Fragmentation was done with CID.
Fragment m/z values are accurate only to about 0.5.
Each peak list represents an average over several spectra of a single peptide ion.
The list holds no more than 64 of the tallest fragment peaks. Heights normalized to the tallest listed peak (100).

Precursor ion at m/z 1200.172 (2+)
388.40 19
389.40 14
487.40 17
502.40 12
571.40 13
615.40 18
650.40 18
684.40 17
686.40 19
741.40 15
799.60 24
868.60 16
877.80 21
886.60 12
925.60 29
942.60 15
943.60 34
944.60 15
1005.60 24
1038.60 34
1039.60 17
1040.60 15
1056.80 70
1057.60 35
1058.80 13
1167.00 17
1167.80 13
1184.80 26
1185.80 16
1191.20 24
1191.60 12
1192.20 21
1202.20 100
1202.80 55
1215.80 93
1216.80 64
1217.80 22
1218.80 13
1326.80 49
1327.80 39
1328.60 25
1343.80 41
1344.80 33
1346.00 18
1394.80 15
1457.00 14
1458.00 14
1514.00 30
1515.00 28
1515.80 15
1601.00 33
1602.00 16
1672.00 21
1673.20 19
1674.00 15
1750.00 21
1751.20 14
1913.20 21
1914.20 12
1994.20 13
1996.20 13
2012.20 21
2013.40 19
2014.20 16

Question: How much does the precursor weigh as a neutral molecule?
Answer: By the relation M = (m/z − 1.00728) × 2, M is 2398.329 Da.

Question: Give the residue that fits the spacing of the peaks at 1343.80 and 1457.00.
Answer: The difference is 113.20, which corresponds to leucine or isoleucine (L/I), residue mass 113.08.

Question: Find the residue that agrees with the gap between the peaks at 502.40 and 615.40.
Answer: Subtraction gives 113.00, which matches the residue mass of leucine or isoleucine (L/I) (113.08).

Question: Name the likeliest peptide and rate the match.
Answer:
- IIC(+57.02)DIIASGIQPLQNLYVLQK (99%)

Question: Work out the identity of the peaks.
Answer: 388.40 -> y3, 487.40 -> y4, 502.40 -> b4, 615.40 -> b5, 650.40 -> y5, 799.60 -> b7, 868.60 -> b8-H2O, 877.80 -> y7, 886.60 -> b8, 925.60 -> b9-H2O, 943.60 -> b9, 944.60 -> b9 iso1, 1005.60 -> y8, 1038.60 -> b10-H2O, 1039.60 -> b10-H2O iso1, 1056.80 -> b10, 1184.80 -> b11, 1185.80 -> b11 iso1, 1191.20 -> parent-H2O++, 1215.80 -> y10, 1216.80 -> y10 iso1, 1326.80 -> y11-NH3, 1327.80 -> y11-NH3 iso1, 1343.80 -> y11, 1344.80 -> y11 iso1, 1394.80 -> b13, 1457.00 -> y12, 1458.00 -> y12 iso1, 1514.00 -> y13, 1515.00 -> y13 iso1, 1601.00 -> y14, 1602.00 -> y14 iso1, 1672.00 -> y15, 1673.20 -> y15 iso1, 1750.00 -> b16, 1751.20 -> b16 iso1, 1913.20 -> b17, 1914.20 -> b17 iso1, 1994.20 -> b18-H2O, 1996.20 -> y18-NH3, 2012.20 -> b18

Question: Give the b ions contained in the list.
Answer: b4, b5, b7, b8, b9, b10, b11, b13, b16, b17 and b18.

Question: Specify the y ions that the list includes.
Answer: y3, y4, y5, y7, y8, y10, y11, y12, y13, y14 and y15.